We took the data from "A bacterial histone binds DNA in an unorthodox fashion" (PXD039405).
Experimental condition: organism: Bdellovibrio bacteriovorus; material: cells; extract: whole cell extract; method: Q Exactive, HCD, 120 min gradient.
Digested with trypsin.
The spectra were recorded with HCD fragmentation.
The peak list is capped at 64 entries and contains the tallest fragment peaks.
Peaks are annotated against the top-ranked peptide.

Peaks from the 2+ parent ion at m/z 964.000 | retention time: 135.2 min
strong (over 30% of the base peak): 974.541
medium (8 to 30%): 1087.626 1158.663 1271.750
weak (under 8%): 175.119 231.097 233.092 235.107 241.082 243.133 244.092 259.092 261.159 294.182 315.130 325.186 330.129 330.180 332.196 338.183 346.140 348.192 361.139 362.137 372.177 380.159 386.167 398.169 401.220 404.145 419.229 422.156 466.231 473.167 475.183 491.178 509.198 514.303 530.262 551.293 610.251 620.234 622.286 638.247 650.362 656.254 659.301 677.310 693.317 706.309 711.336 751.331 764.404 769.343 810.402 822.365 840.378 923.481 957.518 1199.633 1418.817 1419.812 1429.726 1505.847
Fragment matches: 175.119 -> y1; 338.183 -> y2; 551.293 -> y5; 650.362 -> y6; 764.404 -> y7; 974.541 -> y9; 1087.626 -> y10; 1158.663 -> y11; 1271.750 -> y12; 1418.817 -> y13; 1505.847 -> y14; 259.092 -> b2; 422.156 -> b3; 656.254 -> b5; 769.343 -> b6; 840.378 -> b7; 957.518 -> y9-NH3; 241.082 -> b2-H2O; 404.145 -> b3-H2O; 491.178 -> b4-H2O; 638.247 -> b5-H2O; 751.331 -> b6-H2O; 822.365 -> b7-H2O; 231.097 -> a2; 235.107 -> internal SF; 261.159 -> internal FL; 325.186 -> internal PIN; 330.180 -> internal SFL-H2O; 332.196 -> internal FLA; 348.192 -> internal SFL; 380.159 -> internal YSF-H2O; 398.169 -> internal YSF; 419.229 -> internal SFLA; 1419.812 -> y13 M+1
Top hit: EEYSFLAIPINVGGVYR
Certainty: almost certain
Modified residues: none
Elemental formula: C90H135N21O26
Share of listed intensity explained: 79%
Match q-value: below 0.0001
Order taken from the database: P9-I10, G13-V15